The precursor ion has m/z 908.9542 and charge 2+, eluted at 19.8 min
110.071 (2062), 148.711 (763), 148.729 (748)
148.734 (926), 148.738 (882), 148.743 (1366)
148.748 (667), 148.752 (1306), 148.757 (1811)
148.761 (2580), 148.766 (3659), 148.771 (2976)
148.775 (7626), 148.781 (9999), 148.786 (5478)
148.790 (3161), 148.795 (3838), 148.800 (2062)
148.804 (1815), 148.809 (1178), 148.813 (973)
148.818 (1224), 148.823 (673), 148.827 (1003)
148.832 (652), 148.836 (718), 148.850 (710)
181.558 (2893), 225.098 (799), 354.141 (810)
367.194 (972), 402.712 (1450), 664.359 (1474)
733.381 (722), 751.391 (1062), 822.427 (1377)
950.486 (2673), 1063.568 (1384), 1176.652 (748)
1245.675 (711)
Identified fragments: imm. H at 110.07, b4+ at 664.36, b5-H2O+ at 733.38, b5+ at 751.39, b6+ at 822.43, b7+ at 950.49, b8+ at 1063.57, b9+ at 1176.65, b10-H2O+ at 1245.68
Putative IDs: {"(tmtpro)-SSGQSAQLLSHEPGD": "probable"}
Molecular formula: C69[13C]7H122N20[15N]2O29
Calculated mass: 1815.8924 Da
Precursor mass error: +0.8 ppm
From protein: Nuclear pore complex protein Nup93 (NUP93, Q8N1F7)
Residues: 505-519
Order taken from the database: S1-Q4, S10-D15

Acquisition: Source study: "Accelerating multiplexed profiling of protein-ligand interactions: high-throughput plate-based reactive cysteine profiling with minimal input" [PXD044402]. The analysed material came from Homo sapiens. HEK293T lysate (10–20 µg) treated with compounds (50 µM, 1 h), DBIA probe labelling, SP3 one-pot digestion (Lys-C/trypsin), TMT 18-plex labelling, streptavidin enrichment of probe-labelled cysteine peptides, fractionation, Orbitrap Eclipse LC-MS/MS. Conditions of this sample: strain: HEK293T; material: cell lysate; extract: DBIA-labelled cysteine peptides, streptavidin enrichment. Proteins were proteolysed with trypsin. Acquisition: HCD on Orbitrap Eclipse.